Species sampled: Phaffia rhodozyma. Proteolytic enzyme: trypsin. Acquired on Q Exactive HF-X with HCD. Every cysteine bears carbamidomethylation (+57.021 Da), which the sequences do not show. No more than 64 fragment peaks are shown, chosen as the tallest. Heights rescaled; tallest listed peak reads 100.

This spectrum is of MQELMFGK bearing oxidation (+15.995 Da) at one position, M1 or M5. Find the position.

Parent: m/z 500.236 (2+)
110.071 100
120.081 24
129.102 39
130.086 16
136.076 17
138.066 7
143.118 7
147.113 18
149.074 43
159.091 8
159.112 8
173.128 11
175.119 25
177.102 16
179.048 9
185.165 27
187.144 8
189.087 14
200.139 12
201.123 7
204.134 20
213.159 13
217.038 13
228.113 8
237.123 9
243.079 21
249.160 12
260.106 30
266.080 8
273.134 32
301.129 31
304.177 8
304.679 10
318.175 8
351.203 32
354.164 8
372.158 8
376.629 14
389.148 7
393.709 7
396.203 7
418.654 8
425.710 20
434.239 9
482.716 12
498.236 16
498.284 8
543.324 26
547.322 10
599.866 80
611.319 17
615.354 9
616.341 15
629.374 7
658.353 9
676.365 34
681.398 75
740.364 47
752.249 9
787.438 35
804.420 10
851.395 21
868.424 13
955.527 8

M5 bears the modification, and the peptide is MQELM(+15.99)FGK. b2 at 260.106, y5 at 611.319 and y6 at 740.364 will fit M5 but will not fit M1.

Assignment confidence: 0.99
Peak annotations: 120.081 = immonium F; 129.102 = y1-H2O; 130.086 = y1-NH3; 147.113 = y1; 204.134 = y2; 243.079 = b2-NH3; 260.106 = b2; 351.203 = y3; 389.148 = b3; 425.710 = y7-H2O++; 434.239 = y4-CH4SO; 498.236 = y4; 547.322 = y5-CH4SO; 611.319 = y5; 676.365 = y6-CH4SO; 740.364 = y6; 804.420 = y7-CH4SO; 851.395 = y7-NH3; 868.424 = y7